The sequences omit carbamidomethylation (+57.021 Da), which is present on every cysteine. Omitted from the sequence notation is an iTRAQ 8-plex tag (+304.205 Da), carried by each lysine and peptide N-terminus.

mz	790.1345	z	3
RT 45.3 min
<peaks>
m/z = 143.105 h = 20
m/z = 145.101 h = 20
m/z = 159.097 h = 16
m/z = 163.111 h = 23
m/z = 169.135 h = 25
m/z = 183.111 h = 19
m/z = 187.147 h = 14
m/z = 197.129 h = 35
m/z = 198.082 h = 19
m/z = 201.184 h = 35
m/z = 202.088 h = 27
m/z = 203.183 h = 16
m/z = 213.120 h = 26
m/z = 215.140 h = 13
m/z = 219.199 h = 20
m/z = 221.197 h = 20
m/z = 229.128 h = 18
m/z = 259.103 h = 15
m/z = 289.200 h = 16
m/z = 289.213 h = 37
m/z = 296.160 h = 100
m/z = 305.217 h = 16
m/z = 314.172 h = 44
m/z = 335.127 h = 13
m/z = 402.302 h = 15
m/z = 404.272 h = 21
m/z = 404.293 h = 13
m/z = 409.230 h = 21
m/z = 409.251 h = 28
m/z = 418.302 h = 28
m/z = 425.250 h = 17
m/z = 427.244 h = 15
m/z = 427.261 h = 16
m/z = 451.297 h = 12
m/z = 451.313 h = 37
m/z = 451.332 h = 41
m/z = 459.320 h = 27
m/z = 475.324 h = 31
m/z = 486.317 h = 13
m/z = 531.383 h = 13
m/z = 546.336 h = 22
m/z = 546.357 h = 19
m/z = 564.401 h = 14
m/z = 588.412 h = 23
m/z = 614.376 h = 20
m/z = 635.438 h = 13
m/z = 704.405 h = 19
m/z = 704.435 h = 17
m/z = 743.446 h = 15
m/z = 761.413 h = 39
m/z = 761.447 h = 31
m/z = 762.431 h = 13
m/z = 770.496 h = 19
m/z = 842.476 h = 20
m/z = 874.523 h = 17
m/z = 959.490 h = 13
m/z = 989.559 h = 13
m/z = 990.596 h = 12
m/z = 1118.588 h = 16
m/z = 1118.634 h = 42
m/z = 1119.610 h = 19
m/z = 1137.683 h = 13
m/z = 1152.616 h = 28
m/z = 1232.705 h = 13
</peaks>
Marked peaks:
  451.313 y1
  614.376 y2
  842.476 y4
  1137.683 y7
  475.324 b2
  588.412 b3
  1118.634 b8
  770.496 b5-H2O
Possible peptides:
1) VAISLSNELPVVVEYK (0.90)
Error: -2.4 ppm; Matched intensity: 14%; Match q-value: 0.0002; Source protein: DNA sliding clamp PCNA (Ahy_A01g004467, A0A445EW63); Location: 225-240; Species: Arachis hypogaea; Measured neutral mass: 2367.382 Da

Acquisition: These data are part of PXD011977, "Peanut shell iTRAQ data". Sample origin: Arachis hypogaea. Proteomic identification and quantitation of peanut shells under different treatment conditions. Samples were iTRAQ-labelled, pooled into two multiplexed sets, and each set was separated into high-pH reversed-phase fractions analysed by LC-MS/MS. Conditions of this sample: run type: fraction series; material: shell; extract: high-pH reversed-phase peptide fraction; itraq channels: mixed treatment conditions. Digestion of the proteins employed trypsin. For these measurements the instrument was TripleTOF 5600.